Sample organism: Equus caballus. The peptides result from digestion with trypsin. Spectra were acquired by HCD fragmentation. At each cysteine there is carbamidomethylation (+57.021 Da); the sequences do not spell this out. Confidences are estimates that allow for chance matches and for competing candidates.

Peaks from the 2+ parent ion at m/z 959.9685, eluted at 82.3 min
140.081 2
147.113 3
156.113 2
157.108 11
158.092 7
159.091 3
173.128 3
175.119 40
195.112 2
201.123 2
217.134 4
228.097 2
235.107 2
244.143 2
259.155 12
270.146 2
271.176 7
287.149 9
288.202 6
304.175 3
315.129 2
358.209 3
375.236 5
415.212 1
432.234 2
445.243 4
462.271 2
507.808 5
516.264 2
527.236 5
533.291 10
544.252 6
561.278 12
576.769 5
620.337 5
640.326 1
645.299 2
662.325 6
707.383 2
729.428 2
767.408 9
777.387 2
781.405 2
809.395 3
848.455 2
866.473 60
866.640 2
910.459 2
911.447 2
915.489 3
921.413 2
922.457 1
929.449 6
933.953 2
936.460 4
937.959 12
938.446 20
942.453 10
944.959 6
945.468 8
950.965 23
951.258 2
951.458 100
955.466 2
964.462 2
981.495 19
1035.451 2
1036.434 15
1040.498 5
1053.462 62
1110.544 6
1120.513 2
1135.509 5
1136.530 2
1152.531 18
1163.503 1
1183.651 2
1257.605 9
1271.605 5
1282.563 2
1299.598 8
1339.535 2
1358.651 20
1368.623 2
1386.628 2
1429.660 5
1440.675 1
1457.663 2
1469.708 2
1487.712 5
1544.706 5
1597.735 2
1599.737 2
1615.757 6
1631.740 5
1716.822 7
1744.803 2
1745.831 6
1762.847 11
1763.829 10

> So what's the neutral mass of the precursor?
1917.922 Da [(m/z − 1.00728) × 2].

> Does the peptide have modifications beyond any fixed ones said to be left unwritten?
No.

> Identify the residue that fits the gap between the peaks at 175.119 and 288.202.
The residue matching the gap of 113.083 is leucine or isoleucine (L/I), residue mass 113.084.

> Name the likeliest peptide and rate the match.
{"RFQETFEDVFSASSLR": 0.99}

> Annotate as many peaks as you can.
175.12: y1, 288.20: y2, 375.24: y3, 462.27: y4, 620.34: y6, 767.41: y7, 866.47: y8, 981.50: y9, 1110.54: y10, 1257.61: y11, 1358.65: y12, 1487.71: y13, 1615.76: y14, 1762.85: y15, 304.18: b2, 432.23: b3, 561.28: b4, 662.33: b5, 809.40: b6, 938.45: b7, 1053.46: b8, 527.24: b8²⁺, 1152.53: b9, 576.77: b9²⁺, 1299.60: b10, 1386.63: b11, 1457.66: b12, 1544.71: b13, 1631.74: b14, 1744.80: b15, 157.11: y1-H2O, 158.09: y1-NH3, 271.18: y2-NH3, 358.21: y3-NH3, 445.24: y4-NH3, 848.46: y8-H2O, 964.46: y9-NH3, 1469.71: y13-H2O, 1597.74: y14-H2O, 287.15: b2-NH3, 415.21: b3-NH3, 544.25: b4-NH3, 645.30: b5-NH3, 921.41: b7-NH3, 1035.45: b8-H2O, 1036.43: b8-NH3, 1135.51: b9-NH3, 1282.56: b10-NH3, 1368.62: b11-H2O, 1271.61: a10, 1716.82: a15, 950.97: precursor-H2O²⁺, 951.46: precursor-NH3²⁺, 173.13: SL-CO internal, 201.12: SL internal, 235.11: FS internal

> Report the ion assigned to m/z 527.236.
The ion b8²⁺ accounts for m/z 527.236: the first 8 residues (RFQETFED), charge 2+.

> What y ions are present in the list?
y1, y2, y3, y4, y6, y7, y8, y9, y10, y11, y12, y13, y14 and y15.